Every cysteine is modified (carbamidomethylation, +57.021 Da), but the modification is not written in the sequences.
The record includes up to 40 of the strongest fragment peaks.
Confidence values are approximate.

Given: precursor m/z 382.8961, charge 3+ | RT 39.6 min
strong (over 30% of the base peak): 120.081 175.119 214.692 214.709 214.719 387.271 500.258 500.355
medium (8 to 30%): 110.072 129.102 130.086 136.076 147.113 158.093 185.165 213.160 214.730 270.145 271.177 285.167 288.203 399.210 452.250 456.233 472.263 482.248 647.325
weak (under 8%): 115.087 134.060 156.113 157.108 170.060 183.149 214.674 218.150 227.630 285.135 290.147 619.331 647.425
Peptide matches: {"RQNTFLVLR": "firm, 99%"}
PTMs: none
Mass error: -0.4 ppm
Share of listed intensity explained: 62%
Taxon: Homo sapiens
Ions assigned: 120.081 (immonium F), 157.108 (y1-H2O), 158.093 (y1-NH3), 175.119 (y1), 185.165 (internal LV-CO), 213.160 (internal LV), 271.177 (y2-NH3), 285.167 (b2), 288.203 (y2), 387.271 (y3), 399.210 (b3), 472.263 (a4), 482.248 (b4-H2O), 500.258 (b4), 500.355 (y4), 619.331 (a5), 647.325 (b5), 647.425 (y5)

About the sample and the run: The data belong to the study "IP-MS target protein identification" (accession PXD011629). Recorded for this sample: material: SDS-PAGE gel band of immunoprecipitate; treatment: immunoprecipitation with monoclonal antibody; extract: antibody pull-down, in-gel digest. Enzyme used for proteolysis: trypsin. Method used for fragmentation: HCD.